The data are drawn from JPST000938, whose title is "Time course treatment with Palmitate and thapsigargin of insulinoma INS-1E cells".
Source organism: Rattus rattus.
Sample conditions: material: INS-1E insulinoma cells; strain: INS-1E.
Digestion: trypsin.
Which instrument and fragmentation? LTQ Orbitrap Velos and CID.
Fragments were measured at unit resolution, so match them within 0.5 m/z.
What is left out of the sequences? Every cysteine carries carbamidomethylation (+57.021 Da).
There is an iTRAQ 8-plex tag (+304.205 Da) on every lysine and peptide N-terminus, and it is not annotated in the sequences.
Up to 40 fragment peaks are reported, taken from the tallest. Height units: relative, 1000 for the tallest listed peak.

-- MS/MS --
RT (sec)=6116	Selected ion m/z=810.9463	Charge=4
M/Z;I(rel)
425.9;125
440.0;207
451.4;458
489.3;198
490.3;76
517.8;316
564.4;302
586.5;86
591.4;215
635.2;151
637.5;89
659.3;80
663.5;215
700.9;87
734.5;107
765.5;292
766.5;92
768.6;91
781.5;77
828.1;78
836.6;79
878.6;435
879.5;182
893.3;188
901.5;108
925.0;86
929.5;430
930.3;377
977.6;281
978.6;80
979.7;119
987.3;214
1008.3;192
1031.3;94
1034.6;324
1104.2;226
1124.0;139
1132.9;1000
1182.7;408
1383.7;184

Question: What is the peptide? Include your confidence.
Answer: NAM(ox)QIVGFSDPEAESVLEVVAAVLK [0.99]

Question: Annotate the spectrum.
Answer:
mz,ion
440.0,b5^2
451.4,y1
489.3,b6^2
517.8,b7^2
564.4,y2
591.4,b8^2
637.5,b3
663.5,y3
734.5,y4
765.5,b4
766.5,b4 iso1
878.6,b5
879.5,b5 iso1
929.5,y15^2
977.6,b6
978.6,b6 iso1
987.3,y16^2
1034.6,b7
1104.2,y18^2
1132.9,y8 or y19^2
1383.7,b10

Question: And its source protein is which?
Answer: Unconventional myosin-Ib (Myo1b, Q05096, Rattus norvegicus), residues 256 to 280.

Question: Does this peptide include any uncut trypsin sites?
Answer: No missed sites.